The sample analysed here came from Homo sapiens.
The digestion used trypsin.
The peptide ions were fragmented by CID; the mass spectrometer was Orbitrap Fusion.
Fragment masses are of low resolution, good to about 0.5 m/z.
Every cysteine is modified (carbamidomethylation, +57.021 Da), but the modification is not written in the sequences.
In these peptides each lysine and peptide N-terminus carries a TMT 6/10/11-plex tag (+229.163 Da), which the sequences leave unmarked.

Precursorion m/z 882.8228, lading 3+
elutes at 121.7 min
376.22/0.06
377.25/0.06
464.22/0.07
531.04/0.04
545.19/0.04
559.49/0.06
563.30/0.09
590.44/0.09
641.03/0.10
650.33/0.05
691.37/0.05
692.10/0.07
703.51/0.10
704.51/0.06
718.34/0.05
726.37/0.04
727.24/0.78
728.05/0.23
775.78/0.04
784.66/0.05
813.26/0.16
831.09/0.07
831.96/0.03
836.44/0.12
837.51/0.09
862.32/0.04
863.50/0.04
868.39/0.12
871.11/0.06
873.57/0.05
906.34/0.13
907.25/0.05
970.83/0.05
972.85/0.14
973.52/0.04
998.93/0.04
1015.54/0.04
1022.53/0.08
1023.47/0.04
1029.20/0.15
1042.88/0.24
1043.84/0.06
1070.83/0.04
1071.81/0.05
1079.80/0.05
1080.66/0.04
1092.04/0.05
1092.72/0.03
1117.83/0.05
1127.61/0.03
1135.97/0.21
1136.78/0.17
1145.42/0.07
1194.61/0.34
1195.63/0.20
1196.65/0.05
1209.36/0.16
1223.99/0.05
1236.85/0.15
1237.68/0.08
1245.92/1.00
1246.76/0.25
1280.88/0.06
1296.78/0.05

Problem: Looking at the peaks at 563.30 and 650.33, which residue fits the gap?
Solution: A gap of 87.03 fits serine (S), residue mass 87.03.

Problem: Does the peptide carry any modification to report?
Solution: No reportable modification.

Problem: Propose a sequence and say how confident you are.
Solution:
1. FSVSGEGEGDATYGKLTLK (99%)

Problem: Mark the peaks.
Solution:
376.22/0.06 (y1)
377.25/0.06 (b1)
464.22/0.07 (b2)
531.04/0.04 (?)
545.19/0.04 (?)
559.49/0.06 (y6 2+)
563.30/0.09 (b3)
590.44/0.09 (y3)
641.03/0.10 (y7 2+)
650.33/0.05 (b4)
691.37/0.05 (?)
692.10/0.07 (?)
703.51/0.10 (y4)
704.51/0.06 (y4 isotope)
718.34/0.05 (?)
726.37/0.04 (?)
727.24/0.78 (y9 2+)
728.05/0.23 (?)
775.78/0.04 (?)
784.66/0.05 (y10 2+)
813.26/0.16 (y11 2+)
831.09/0.07 (?)
831.96/0.03 (?)
836.44/0.12 (b6)
837.51/0.09 (?)
862.32/0.04 (?)
863.50/0.04 (?)
868.39/0.12 (?)
871.11/0.06 (?)
873.57/0.05 (?)
906.34/0.13 (y13 2+)
907.25/0.05 (?)
970.83/0.05 (?)
972.85/0.14 (b15 2+)
973.52/0.04 (?)
998.93/0.04 (?)
1015.54/0.04 (?)
1022.53/0.08 (b8)
1023.47/0.04 (b8 isotope)
1029.20/0.15 (b16 2+)
1042.88/0.24 (?)
1043.84/0.06 (?)
1070.83/0.04 (?)
1071.81/0.05 (?)
1079.80/0.05 (b17 2+)
1080.66/0.04 (?)
1092.04/0.05 (y17 2+)
1092.72/0.03 (?)
1117.83/0.05 (y6)
1127.61/0.03 (?)
1135.97/0.21 (y18 2+ or b18 2+)
1136.78/0.17 (?)
1145.42/0.07 (?)
1194.61/0.34 (b10)
1195.63/0.20 (b10 isotope)
1196.65/0.05 (?)
1209.36/0.16 (?)
1223.99/0.05 (?)
1236.85/0.15 (?)
1237.68/0.08 (?)
1245.92/1.00 (?)
1246.76/0.25 (?)
1280.88/0.06 (y7)
1296.78/0.05 (?)

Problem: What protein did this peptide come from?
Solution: Green fluorescent protein (GFP, P42212, Aequorea victoria), residues 27 to 45.